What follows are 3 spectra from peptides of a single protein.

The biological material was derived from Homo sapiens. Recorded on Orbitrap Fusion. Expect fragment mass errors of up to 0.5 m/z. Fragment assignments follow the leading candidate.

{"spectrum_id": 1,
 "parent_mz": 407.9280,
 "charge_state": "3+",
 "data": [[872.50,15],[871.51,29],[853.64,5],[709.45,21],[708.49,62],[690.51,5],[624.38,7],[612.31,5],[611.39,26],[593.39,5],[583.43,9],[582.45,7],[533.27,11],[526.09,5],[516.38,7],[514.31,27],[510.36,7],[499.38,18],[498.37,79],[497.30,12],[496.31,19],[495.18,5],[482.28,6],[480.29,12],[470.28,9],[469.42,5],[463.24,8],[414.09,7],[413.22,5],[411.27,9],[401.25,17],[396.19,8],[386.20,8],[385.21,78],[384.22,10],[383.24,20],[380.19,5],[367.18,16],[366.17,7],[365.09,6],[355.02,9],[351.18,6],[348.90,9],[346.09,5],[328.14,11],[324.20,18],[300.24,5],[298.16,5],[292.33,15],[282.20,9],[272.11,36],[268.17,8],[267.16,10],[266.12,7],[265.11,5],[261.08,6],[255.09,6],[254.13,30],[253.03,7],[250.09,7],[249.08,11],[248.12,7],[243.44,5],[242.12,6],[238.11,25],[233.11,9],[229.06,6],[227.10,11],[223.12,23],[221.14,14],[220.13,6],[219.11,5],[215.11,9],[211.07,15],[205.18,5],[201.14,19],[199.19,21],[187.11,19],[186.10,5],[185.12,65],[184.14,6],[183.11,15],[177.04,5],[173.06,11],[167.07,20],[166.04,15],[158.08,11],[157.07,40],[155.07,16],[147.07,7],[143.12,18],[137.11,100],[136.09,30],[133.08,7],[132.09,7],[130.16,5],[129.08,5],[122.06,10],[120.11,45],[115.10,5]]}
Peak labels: y1 185.12, y2 272.11, y3 385.21, y4 498.37, y6 708.49, y6 2+ 355.02, y7 871.51, b2 215.11, b3 351.18, b4 514.31, y2-H2O 254.13, y3-H2O 367.18, y4-H2O 480.29, b4-H2O 496.31, a2 187.11, y5 or b5 611.39, immonium Y 136.09, y3 iso1 386.20, y4 iso1 499.38, y6 iso1 709.45, y7 iso1 872.50
Peptide candidates:
#1 ITK[Label:13C(6)15N(2)]YPLLISR[Label:13C(6)15N(4)] 99%

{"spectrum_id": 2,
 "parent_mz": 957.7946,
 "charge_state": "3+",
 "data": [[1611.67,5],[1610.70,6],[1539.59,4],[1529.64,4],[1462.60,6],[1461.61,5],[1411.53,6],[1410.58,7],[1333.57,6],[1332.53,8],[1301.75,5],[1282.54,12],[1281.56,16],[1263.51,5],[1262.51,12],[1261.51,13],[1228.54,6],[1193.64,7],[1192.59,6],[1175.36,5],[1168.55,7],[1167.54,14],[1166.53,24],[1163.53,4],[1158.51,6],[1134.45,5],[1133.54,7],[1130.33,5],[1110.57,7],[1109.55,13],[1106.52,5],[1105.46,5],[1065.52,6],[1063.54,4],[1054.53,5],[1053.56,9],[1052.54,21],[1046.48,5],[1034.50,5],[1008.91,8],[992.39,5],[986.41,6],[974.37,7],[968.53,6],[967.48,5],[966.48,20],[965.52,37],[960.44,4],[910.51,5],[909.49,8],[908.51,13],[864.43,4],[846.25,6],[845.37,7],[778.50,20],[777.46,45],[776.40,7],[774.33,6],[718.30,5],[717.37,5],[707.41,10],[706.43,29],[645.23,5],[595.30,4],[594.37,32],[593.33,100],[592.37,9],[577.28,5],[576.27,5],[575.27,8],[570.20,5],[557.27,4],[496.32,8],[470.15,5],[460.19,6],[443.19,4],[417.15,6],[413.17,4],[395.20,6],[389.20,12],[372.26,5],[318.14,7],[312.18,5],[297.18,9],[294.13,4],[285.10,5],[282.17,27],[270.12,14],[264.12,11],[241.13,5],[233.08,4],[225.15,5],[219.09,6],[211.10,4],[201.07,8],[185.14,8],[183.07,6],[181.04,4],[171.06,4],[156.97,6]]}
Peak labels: y1 185.14, y2 282.17, y3 395.20, y4 496.32, y5 593.33, y5 2+ 297.18, y6 706.43, y7 777.46, y8 908.51, y9 965.52, y10 1052.54, y11 1109.55, y12 1166.53, y13 1281.56, y14 1410.58, y16 1610.70, y22 2+ 1192.59, y24 2+ 1301.75, b2 156.97, b3 270.12, b4 417.15, b9 986.41, b10 1133.54, b11 1261.51, b12 1332.53, b13 1461.61, y2-H2O 264.12, y5-H2O 575.27, y10-H2O 1034.50, a4 or y7 2+ 389.20, y5 iso1 594.37, y6 iso1 707.41, y7 iso1 778.50, y8 iso1 909.49, y9 iso1 966.48, y10 iso1 1053.56, y11 iso1 1110.57, b10 iso1 1134.45, y12 iso1 1167.54, b11 iso1 1262.51, y13 iso1 1282.54, b12 iso1 1333.57, y14 iso1 1411.53, y16 iso1 1611.67
Peptide candidates:
#1 VGLFAEMTHFQAEEDGGSGMALPTLPR[Label:13C(6)15N(4)] 99%

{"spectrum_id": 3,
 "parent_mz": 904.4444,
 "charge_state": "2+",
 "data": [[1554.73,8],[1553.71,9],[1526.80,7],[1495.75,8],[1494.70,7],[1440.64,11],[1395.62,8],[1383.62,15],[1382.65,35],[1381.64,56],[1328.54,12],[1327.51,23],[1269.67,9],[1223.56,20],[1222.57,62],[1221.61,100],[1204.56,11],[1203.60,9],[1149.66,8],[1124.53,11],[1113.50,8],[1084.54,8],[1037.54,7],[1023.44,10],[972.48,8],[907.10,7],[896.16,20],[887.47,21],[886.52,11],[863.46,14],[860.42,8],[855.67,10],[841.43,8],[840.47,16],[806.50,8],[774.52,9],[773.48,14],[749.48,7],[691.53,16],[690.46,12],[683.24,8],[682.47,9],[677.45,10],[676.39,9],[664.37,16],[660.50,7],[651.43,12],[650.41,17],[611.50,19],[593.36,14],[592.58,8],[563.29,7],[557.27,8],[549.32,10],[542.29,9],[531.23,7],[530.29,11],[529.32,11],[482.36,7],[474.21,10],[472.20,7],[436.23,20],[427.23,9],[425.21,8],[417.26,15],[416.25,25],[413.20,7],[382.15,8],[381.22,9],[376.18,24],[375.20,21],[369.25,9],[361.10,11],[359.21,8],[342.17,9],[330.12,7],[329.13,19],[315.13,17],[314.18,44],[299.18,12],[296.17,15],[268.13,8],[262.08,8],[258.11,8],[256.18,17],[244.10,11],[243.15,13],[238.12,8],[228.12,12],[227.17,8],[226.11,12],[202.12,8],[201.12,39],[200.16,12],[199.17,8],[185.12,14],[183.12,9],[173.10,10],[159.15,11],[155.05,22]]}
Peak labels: y1 185.12, y2 299.18, y3 436.23, y4 549.32, y5 650.41, y6 749.48, y7 863.46, y8 1023.44, y9 1124.53, y10 1221.61, y10 2+ 611.50, y11 1381.64, y11 2+ 691.53, y12 1494.70, b2 201.12, b3 314.18, b4 427.23, y10-H2O 1203.60, y10-NH3 1204.56, b2-H2O 183.12, b3-H2O 296.17, a2 173.10, y10 iso1 1222.57, y11 iso1 1382.65, y12 iso1 1495.75
Peptide candidates:
#1 EALIC[Carbamidomethyl]PTC[Carbamidomethyl]NVTIHNR[Label:13C(6)15N(4)] 99%

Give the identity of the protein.
Rho guanine nucleotide exchange factor 2 (ARHGEF2, Q92974).

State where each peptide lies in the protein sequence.
EALICPTCNVTIHNR (64-78), ITKYPLLISR (391-400), VGLFAEMTHFQAEEDGGSGMALPTLPR (612-638).

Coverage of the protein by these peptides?
Coverage 5% (52/986 residues).